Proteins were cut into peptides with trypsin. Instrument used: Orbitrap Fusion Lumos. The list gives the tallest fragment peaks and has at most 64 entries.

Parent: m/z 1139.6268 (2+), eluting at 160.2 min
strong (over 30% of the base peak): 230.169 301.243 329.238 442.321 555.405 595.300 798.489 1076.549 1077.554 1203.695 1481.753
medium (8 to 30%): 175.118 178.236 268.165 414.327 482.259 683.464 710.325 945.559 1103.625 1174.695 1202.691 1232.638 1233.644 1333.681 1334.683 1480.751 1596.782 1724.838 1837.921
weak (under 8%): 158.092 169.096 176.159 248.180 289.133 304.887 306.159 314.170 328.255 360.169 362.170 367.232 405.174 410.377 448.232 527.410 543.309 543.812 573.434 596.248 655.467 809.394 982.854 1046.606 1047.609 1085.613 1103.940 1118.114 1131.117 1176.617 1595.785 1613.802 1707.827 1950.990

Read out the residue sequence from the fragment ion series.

Neutral mass 2277.239 Da (precursor m/z 1139.6268, 2+).

In the y series, reading runs from the C-terminus and begins at water plus a proton (19.018):
y1 175.118: +156.100 = R
y2 306.159: +131.041 = M
y4 448.232: +142.073 = maybe A + A
y5 595.300: +147.068 = F
y6 710.325: +115.025 = D
y7 809.394: +99.069 = V
y? 1076.549: +267.155 = an unread stretch
y? 1232.638: +156.089 = a gap that could be R, or G + V
y? 1333.681: +101.043 = T
y? 1480.751: +147.070 = F
y? 1595.785: +115.034 = D
End of the y ladder to MH+: 682.46 = an unread stretch

b ladder from the N-terminus, baseline proton = 1.007:
b1 329.238: +328.231 = V with the terminal +229.16
b2 442.321: +113.083 = L/I
b3 555.405: +113.084 = L/I
b4 683.464: +128.059 = Q
b5 798.489: +115.025 = D
b6 945.559: +147.070 = F
b7 1046.606: +101.047 = T
b8 1103.625: +57.019 = G
b9 1202.691: +99.066 = V

Together the steps give (tmt)-VLLQDFTGV<gap 267.155>VDF<gap 142.073>MR, with each open stretch written as its mass. L is written for L/I.

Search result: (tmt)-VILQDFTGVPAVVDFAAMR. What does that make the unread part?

267.155: PAV, 267.158 by calculation
142.073: AA, 142.074 by calculation
Total: 2277.239 Da calculated, 2277.239 Da from the precursor.

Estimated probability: 99%
What each peak is:
  329.238 b1
  595.300 y5
  442.321 b2
  230.169 whole tag
  798.489 b5
  555.405 b3
  301.243 a1
  1077.554 y10 isotope
  1076.549 y10
  1103.625 b8
  683.464 b4
  1202.691 b9
  175.118 y1
  1480.751 y14
  1233.644 y12 isotope
  1232.638 y12
  1334.683 y13 isotope
  414.327 a2
  1333.681 y13
  710.325 y6
  1174.695 a9
  268.165 internal-VPA
  945.559 b6
  482.259 internal-PAVVD
  1047.609 b7 isotope
  1131.117 precursor-NH3++
  1046.606 b7
  360.169 y3-NH3
  809.394 y7
  169.096 internal-PA
  1085.613 b8-H2O
  1595.785 y15
  655.467 a4
  289.133 y2-NH3
  527.410 a3
  362.170 internal-VDF
  448.232 y4
  314.170 internal-VVD
  367.232 internal-VPAV
  158.092 y1-NH3
  306.159 y2
  405.174 internal-DFAA